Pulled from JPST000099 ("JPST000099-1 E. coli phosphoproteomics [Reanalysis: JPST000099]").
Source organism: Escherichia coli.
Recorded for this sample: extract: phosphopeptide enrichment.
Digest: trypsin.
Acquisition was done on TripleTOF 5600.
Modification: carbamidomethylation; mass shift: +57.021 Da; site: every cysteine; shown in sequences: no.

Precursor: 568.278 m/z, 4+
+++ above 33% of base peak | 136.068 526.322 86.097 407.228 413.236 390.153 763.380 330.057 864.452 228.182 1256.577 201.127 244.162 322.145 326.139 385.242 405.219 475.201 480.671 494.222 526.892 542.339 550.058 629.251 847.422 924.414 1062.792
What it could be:
* ALDIIVTCQGGDYTNEIYPK: fairly high, 90%
Modified residues: only the fixed ones
Explained intensity: 40%
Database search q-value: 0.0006
From protein: Aspartate-semialdehyde dehydrogenase (asd, P0A9R0)
Residues: 65-84
Neutral mass: 2269.083 Da
Stretches of unproven order: A1-I4, V6-Q9, G10-Y13, T14-I17, P19-K20
Matched peaks:
* 86.097 = imm(L/I)
* 244.162 = y2
* 385.242 = a4
* 407.228 = y3
* 413.236 = b4
* 526.322 = b5
* 847.422 = y7-NH3
* 864.452 = y7
* 1256.577 = y11